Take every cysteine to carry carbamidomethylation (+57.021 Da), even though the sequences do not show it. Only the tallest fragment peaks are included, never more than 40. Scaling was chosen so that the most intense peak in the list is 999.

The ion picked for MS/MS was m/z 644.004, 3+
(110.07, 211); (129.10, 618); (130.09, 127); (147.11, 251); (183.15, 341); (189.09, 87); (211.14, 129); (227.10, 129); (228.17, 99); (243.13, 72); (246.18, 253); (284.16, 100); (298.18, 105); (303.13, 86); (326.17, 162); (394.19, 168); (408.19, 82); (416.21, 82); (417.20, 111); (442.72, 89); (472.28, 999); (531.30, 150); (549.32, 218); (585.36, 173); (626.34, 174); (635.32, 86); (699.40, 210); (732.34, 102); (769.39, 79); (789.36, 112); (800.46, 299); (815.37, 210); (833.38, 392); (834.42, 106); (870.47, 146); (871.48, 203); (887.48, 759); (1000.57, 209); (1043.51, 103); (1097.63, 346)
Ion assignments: y1 = 147.11, y2 = 246.18, y4 = 472.28, y5 = 585.36, y6 = 699.40, y7 = 800.46, y8 = 887.48, y9 = 1000.57, y10 = 1097.63, y10^2 = 549.32, b2 = 228.17, b7 = 732.34, b8 = 833.38, b8^2 = 417.20, b10 = 1043.51, y1-H2O = 129.10, y1-NH3 = 130.09, y8-NH3 = 870.47, b2-NH3 = 211.14, b3-NH3 = 326.17, b8-H2O = 815.37, b8-H2O^2 = 408.19, b15-H2O^2 = 769.39, b16-NH3^2 = 834.42, ST internal = 189.09, PE internal = 227.10, PLS internal = 298.18, STN internal = 303.13, LSTN internal = 416.21
Hits:
* VKDAM(ox)NGTPLSTNIPEVK 0.99
PTMs: oxidation on M5 | Calculated mass: 1928.9877 Da | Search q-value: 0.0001 | Source protein: Mitochondrial inner membrane i-AAA protease supercomplex subunit MGR1 (MGR1, P25573) | Protein positions: 211-228

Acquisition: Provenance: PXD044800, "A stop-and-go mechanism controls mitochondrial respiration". The sample derives from Saccharomyces cerevisiae. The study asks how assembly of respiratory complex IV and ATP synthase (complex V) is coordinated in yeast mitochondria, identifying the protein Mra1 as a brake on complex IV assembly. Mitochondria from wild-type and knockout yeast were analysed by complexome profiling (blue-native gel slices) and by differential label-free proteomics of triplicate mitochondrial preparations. Experimental condition: material: mitochondria. Proteins were subjected to digestion with trypsin. The mass spectrometer used for acquisition was Orbitrap Exploris 480.